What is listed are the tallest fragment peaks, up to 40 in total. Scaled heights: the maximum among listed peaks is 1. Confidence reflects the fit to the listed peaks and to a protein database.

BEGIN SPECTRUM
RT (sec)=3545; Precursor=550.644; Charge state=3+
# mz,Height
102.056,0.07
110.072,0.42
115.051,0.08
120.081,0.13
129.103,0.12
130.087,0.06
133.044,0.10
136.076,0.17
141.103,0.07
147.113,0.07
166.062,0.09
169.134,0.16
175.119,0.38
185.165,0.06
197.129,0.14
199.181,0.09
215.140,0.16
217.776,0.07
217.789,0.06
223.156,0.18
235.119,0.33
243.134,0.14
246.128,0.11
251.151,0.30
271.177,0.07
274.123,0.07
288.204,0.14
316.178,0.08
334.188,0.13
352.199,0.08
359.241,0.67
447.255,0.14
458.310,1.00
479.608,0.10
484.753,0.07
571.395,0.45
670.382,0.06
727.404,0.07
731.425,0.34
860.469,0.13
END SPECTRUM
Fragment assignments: y1 (175.119), y2 (288.204), y3 (359.241), y4 (458.310), y5 (571.395), y6 (731.425), y7 (860.469), y11(2+) (727.404), b2 (197.129), b3 (334.188), y2-NH3 (271.177), b3-H2O (316.178), a2 (169.134), internal LT (215.140), internal HL-CO (223.156), internal PH (235.119), internal C[Carbamidomethyl]L-CO (246.128), internal HL (251.151), internal C[Carbamidomethyl]L (274.123), internal HLT (352.199), immonium E (102.056), immonium H (110.072), immonium C(cam) (133.044)
Best hit: VPHLTK[GG]EC[Carbamidomethyl]LVALR
Conf.: confident
Lower-ranked matches: none in contention
Molecular formula: C72H124N22O20S
Intensity explained: 78%
Backbone bonds with an ion: 9 of 12
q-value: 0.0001
Protein: Glutathione S-transferase omega-2 (GSTO2, Q9H4Y5)
Species: Homo sapiens
Residues whose order the peaks leave open: V1-P2, L4-K6

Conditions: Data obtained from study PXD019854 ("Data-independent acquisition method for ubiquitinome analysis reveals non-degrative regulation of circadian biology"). The sample analysed here came from Homo sapiens. Recorded for this sample: strain: U2OS; material: cells; treatment: MG132 (proteasome inhibitor); dose: 10 µM; time: 4 h; medium: DMEM with 10% fetal bovine serum; extract: diGly (K-ε-GG) antibody enrichment; fraction: pool P2. Enzymatic digestion was performed using trypsin. Instrument used: Q Exactive. Fragmentation used: HCD.